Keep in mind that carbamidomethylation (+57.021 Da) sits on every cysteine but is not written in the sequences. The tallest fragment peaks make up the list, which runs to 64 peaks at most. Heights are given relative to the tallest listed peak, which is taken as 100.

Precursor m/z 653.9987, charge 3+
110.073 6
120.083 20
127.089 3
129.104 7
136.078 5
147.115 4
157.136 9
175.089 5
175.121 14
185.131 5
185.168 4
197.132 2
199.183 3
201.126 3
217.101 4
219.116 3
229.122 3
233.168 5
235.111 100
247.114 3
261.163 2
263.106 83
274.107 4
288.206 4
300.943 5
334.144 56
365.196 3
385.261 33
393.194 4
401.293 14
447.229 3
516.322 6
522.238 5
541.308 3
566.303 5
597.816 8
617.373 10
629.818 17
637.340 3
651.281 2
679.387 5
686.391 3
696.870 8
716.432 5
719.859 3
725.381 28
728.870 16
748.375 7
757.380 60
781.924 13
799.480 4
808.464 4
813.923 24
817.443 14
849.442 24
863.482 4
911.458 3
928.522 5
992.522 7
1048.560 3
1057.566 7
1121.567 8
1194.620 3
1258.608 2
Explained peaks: [(175.121, "y1"), (288.206, "y2"), (401.293, "y3"), (516.322, "y4"), (617.373, "y5"), (863.482, "y7"), (992.522, "y8"), (1121.567, "y9"), (629.818, "y10(2+)"), (728.870, "y12(2+)"), (757.380, "y13(2+)"), (813.923, "y14(2+)"), (849.442, "y15(2+)"), (263.106, "b2"), (334.144, "b3"), (447.229, "b4"), (799.480, "y7-CH4SO"), (928.522, "y8-CH4SO"), (1057.566, "y9-CH4SO"), (1194.620, "y10-CH4SO"), (597.816, "y10-CH4SO(2+)"), (696.870, "y12-CH4SO(2+)"), (719.859, "y12-H2O(2+)"), (725.381, "y13-CH4SO(2+)"), (748.375, "y13-H2O(2+)"), (781.924, "y14-CH4SO(2+)"), (817.443, "y15-CH4SO(2+)"), (235.111, "a2"), (157.136, "AL-CO internal"), (185.131, "AL internal"), (201.126, "VT internal"), (219.116, "FA internal"), (229.122, "DL internal"), (247.114, "M(ox)V internal"), (393.194, "GPTH internal"), (110.073, "H immonium"), (120.083, "F immonium")]
Ranking:
1) DFALGPTHEEM(ox)VTDLLR (99%)
Explained intensity: 82% | Protein match: Proline--tRNA ligase (proS, A0A2X0R1A9) | Location: 103-119 | Species: Brochothrix thermosphacta | Measured neutral mass: 1958.974 Da | Residues whose order the peaks leave open: D1-F2, P6-T7, M11-V12

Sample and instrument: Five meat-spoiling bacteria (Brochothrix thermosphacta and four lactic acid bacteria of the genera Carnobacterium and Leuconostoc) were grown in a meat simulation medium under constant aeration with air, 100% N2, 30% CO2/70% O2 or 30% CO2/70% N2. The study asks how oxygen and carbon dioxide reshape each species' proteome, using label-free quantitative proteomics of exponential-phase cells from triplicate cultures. Experimental condition: material: bacterial cells; medium: meat simulation medium; time: exponential growth phase. The proteins were cleaved with trypsin. Mass spectrometer Q Exactive HF-X, fragmentation HCD.